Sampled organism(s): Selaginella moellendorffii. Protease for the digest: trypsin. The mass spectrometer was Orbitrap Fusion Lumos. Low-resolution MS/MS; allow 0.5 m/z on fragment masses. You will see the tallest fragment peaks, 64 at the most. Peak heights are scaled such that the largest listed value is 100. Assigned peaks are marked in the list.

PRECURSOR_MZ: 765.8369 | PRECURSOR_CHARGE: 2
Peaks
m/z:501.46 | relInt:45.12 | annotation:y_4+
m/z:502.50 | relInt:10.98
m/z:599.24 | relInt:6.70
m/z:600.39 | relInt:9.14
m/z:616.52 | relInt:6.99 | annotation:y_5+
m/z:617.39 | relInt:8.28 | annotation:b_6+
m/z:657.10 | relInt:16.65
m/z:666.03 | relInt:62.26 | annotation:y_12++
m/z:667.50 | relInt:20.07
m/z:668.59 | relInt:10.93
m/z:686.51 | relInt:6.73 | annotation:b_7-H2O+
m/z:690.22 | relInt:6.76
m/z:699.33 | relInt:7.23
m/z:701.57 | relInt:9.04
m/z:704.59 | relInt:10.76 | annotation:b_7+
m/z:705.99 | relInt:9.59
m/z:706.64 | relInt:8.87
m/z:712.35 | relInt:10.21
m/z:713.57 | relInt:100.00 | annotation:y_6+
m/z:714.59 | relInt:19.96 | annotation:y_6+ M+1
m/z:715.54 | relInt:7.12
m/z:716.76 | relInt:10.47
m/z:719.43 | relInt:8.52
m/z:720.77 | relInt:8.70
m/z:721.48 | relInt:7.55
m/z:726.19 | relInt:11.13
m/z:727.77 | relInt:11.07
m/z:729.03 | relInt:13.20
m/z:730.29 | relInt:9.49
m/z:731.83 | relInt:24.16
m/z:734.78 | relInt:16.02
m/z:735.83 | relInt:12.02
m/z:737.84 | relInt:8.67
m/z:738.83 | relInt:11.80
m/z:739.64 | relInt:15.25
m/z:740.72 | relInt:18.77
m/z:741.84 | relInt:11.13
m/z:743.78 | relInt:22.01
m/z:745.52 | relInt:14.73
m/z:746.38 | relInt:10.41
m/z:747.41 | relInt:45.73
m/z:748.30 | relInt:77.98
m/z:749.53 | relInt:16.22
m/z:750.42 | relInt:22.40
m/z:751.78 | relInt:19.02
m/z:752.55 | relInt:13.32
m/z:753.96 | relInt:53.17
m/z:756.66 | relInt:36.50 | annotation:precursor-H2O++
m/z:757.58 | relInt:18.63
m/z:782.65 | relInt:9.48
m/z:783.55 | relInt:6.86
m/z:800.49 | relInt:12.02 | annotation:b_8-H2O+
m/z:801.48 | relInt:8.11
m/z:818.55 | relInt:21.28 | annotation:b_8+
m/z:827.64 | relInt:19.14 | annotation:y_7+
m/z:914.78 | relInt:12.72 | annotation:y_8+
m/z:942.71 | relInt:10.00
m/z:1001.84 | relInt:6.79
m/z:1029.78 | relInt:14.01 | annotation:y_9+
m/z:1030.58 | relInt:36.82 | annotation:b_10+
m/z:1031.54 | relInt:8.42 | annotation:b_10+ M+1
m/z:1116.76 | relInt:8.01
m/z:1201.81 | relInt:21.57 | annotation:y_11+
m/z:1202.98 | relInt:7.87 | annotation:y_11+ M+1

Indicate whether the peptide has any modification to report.
No modifications to list.

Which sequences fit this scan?
TVEGDDSNPDPTQR, very high, 99%

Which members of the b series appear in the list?
b6, b7, b8 and b10.

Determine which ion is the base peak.
For m/z 713.57, the assignment is y_6+: the last 6 residues (PDPTQR), charge 1+.